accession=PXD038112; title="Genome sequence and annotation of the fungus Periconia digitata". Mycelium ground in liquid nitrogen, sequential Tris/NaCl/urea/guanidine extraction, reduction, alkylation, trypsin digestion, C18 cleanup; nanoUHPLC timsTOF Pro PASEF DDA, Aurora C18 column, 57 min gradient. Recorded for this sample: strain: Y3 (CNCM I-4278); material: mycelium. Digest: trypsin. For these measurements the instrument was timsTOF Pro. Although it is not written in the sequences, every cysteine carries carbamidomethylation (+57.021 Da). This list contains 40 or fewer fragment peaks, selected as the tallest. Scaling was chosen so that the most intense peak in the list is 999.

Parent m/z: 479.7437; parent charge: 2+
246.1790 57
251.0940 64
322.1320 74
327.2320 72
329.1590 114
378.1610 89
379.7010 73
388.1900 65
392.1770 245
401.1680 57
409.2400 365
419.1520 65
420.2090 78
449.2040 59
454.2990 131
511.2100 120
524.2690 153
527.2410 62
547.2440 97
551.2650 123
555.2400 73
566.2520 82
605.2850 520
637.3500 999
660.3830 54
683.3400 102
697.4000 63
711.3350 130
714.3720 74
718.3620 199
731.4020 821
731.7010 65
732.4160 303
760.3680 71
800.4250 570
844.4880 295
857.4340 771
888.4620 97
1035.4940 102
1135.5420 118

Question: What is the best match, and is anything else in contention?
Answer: TGYIDYVK (99%)

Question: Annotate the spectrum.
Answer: 246.18 (y2); 322.13 (b3); 378.16 (int(DYV)); 392.18 (int(YID)); 409.24 (y3); 420.21 (y7-H2O²⁺); 524.27 (y4); 555.24 (int(YIDY)); 637.35 (y5); 857.43 (y7)

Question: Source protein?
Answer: Serine hydroxymethyltransferase (PDIGIT_LOCUS7655, A0A9W4XJU3), residues 206 to 213.

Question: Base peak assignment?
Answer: Ion y5 is the peak at m/z 637.3500: the last 5 residues (IDYVK), charge 1+.